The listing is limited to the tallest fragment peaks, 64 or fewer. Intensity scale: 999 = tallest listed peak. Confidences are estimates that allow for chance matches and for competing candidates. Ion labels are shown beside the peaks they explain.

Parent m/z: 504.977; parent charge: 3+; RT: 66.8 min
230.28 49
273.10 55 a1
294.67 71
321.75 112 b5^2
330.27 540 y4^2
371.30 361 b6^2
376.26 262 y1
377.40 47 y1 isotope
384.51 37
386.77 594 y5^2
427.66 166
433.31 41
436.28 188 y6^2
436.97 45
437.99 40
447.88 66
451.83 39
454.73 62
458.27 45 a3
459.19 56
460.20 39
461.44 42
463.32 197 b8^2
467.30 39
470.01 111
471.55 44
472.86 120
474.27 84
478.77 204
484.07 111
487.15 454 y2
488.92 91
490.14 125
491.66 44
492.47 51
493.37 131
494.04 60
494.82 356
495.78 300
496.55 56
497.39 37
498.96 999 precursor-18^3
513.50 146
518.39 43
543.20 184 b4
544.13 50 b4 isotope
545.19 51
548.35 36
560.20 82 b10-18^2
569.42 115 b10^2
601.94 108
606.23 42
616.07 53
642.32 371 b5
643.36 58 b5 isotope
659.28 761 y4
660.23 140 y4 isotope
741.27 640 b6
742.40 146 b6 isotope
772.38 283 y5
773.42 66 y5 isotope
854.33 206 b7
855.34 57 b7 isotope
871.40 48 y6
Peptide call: (tmt)-AANGVVLATE(-h2o)K(tmt)
Posterior probability: 85%
Close rivals: none in contention
Modified residues: a TMT 6/10/11-plex tag on the N-terminus, dehydration on E10 and a TMT 6/10/11-plex tag on K11 | Intensity explained: 69% | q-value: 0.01 | From protein: Proteasome subunit alpha type-2 (Psma2, P49722) | Protein's organism: Mus musculus | Neutral mass: 1511.909 Da | Order not shown by the fragments: A1-G4

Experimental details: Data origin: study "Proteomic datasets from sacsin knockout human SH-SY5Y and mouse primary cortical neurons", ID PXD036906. Sampled organism(s): Mus musculus. Enzyme used for proteolysis: trypsin. For these spectra the fragmentation method was CID. Fragment m/z values are accurate only to about 0.5.